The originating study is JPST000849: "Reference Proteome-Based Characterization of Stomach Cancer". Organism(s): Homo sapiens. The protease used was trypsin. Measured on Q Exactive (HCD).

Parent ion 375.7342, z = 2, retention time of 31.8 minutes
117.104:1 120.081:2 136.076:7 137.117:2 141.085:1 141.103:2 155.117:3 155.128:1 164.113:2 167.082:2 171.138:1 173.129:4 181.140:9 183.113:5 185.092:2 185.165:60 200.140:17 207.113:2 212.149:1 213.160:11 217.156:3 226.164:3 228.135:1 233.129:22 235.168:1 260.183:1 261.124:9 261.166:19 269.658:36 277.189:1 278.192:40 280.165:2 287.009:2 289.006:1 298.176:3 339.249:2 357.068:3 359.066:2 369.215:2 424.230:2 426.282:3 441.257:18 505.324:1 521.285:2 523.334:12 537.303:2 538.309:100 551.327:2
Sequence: NLPSLAK(+8.01) [85%] or something unlisted [15%]
Modifications: a heavy SILAC label on K7
Elemental formula: C27[13C]6H59N7[15N]2O10
Calculated mass: 749.4527 Da
Mass error: +1.5 ppm
Matched intensity: 10%
Cleavages seen: 5 of 6
Taxon: Homo sapiens
Measured neutral mass: 749.454 Da
Annotation:
155.128  y1
226.164  y2
339.249  y3
426.282  y4
523.334  y5
228.135  b2
137.117  y1-H2O
505.324  y5-H2O
200.140  a2